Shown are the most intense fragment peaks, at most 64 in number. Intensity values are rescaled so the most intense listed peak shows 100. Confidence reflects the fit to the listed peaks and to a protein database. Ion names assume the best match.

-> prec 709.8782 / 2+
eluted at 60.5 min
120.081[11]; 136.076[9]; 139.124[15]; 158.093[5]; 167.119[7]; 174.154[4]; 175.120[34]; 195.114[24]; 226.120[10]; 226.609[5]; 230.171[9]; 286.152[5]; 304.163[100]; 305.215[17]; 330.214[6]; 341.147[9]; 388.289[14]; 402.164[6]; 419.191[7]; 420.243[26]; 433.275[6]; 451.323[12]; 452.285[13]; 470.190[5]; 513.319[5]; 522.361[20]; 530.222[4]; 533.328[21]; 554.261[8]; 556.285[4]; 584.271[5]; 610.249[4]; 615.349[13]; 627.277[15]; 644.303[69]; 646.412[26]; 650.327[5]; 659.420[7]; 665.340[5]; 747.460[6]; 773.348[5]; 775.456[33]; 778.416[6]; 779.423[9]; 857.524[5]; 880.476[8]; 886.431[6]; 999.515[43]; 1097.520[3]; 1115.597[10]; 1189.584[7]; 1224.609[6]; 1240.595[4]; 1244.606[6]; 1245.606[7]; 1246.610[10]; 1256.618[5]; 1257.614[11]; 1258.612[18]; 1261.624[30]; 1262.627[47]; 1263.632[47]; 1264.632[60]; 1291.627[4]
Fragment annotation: {"158.093": "y1-NH3", "175.120": "y1", "226.120": "internal PQ", "286.152": "y2-H2O", "304.163": "y2", "305.215": "intact tag", "341.147": "internal PQD", "402.164": "y3-NH3", "419.191": "y3", "420.243": "b1", "470.190": "internal EPQD", "530.222": "y4-NH3", "533.328": "b2", "627.277": "y5-NH3", "644.303": "y5", "646.412": "b3", "747.460": "a4", "773.348": "y6", "775.456": "b4", "886.431": "y7", "999.515": "y8", "1115.597": "b7"}
Top candidate: [TMTpro]-DILEPQDER
Assignment confidence: confident, 99%
Modifications: a TMTpro tag on the N-terminus
Monoisotopic mass: 1417.7374 Da
Intensity explained: 48%
Bonds covered: 7 of 8
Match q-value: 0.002
Precursor neutral mass: 1417.742 Da
Stretches of unproven order: P5-Q6

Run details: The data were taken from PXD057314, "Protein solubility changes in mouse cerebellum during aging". Taxonomy: Mus musculus. Conditions of this sample: run type: fraction series; material: cerebellum; fraction: 30. The sample was digested using trypsin. Spectra were recorded on Orbitrap Exploris 480 using HCD fragmentation.